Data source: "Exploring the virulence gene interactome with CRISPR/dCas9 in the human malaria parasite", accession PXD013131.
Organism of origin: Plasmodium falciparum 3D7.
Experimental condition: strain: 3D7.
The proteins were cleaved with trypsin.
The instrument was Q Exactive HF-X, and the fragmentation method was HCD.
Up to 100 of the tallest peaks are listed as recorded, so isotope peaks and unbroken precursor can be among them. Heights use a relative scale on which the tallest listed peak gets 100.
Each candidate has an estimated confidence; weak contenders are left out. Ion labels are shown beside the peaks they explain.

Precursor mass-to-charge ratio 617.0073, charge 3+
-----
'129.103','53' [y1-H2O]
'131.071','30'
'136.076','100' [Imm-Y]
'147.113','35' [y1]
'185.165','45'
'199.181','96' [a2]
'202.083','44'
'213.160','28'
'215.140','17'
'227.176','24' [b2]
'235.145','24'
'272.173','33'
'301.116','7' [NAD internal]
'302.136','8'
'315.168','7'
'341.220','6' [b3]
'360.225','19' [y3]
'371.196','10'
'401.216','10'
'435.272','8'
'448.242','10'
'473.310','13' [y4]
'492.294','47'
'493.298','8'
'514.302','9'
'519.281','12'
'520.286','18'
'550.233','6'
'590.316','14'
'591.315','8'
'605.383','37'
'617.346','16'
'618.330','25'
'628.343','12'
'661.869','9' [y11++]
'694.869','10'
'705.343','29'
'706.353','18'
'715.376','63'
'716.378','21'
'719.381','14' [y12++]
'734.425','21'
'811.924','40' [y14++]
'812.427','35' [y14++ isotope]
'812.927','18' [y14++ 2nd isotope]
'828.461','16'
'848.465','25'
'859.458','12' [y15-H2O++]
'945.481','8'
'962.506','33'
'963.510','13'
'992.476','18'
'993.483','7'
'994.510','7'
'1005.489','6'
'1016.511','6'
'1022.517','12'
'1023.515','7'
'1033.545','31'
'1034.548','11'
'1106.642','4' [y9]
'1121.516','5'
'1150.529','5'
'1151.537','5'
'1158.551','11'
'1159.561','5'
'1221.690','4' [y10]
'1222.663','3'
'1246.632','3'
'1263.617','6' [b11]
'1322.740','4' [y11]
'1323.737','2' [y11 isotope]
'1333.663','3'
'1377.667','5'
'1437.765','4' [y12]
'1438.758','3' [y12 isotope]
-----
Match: IINADTDQTKYIINVK (secure)
Mods: none; Calculated monoisotopic mass: 1847.9993 Da; Error: +0.4 ppm; Matched intensity: 36%; Bond coverage: 10 of 15; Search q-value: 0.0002; Protein: 26S protease regulatory subunit 7, putative (PF3D7_1311500, Q8IEK3); Precursor neutral mass: 1848.000 Da
Likely co-fragmented peptide: IKDVTTSNYLSNIEPR/3 at m/z 617.33, with y2 272.173, y3 401.216, y4 514.302, y5 628.343, y6 715.376, y7 828.461, b9 1022.517